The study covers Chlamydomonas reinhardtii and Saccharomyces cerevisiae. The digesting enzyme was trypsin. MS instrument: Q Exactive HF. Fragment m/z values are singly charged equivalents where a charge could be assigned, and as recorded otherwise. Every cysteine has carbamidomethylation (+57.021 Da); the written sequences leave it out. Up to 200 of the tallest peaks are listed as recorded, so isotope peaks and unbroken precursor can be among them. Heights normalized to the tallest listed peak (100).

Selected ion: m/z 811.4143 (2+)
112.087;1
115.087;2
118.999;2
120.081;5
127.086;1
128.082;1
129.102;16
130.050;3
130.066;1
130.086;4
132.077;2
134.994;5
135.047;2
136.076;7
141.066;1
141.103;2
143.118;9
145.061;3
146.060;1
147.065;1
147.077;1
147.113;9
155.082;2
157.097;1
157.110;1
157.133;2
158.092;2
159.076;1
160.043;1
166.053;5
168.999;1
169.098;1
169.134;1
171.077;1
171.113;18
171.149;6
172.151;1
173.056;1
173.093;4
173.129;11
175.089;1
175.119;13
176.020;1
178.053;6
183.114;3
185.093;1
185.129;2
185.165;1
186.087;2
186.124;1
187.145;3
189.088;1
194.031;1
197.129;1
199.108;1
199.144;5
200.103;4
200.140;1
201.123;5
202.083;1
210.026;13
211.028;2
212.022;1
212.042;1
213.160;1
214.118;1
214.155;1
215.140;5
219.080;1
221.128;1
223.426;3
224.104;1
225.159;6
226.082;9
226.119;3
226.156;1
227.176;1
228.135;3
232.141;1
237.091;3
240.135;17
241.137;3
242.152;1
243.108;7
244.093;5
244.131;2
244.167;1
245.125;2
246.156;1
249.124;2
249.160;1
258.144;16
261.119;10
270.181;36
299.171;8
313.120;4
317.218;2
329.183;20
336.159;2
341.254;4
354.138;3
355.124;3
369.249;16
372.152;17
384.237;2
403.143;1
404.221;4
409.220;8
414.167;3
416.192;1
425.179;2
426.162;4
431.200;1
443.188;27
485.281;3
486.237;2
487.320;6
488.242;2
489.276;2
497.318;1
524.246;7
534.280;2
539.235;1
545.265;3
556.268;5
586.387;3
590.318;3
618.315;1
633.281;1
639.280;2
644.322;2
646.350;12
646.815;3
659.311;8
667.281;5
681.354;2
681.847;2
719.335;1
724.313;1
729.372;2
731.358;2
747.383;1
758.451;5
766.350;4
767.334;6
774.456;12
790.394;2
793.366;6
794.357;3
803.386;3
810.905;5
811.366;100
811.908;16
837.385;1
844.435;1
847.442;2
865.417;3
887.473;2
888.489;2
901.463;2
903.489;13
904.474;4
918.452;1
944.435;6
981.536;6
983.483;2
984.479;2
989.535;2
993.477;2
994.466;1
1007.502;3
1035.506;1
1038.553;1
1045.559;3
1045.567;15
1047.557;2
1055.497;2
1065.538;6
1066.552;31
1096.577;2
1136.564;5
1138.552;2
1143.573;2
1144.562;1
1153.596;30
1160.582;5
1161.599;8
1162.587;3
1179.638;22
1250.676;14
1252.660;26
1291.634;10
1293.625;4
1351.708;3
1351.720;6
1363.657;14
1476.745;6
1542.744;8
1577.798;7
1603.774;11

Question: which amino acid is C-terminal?
Arginine, symbol R.

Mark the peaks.
immonium R-NH3	112.087
b1	130.050
immonium Y	136.076
y1-H2O	157.110
y1-NH3	158.092
y1	175.119
b2-H2O	226.082
b2	244.093
b3-H2O	354.138
b3-NH3	355.124
b3	372.152
y3	404.221
b4-H2O	425.179
b4-NH3	426.162
b4	443.188
b5	556.268
y9++	590.318
y5	646.350
y11-NH3++	681.354
b6	719.335
y6	774.456
y7	903.489
y8	1066.552
y9	1179.638
y10	1250.676

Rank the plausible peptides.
{"[+42.0106]-SNQALYEKLEQTR": "99%"}

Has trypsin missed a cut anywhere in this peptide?
1 missed, following K8.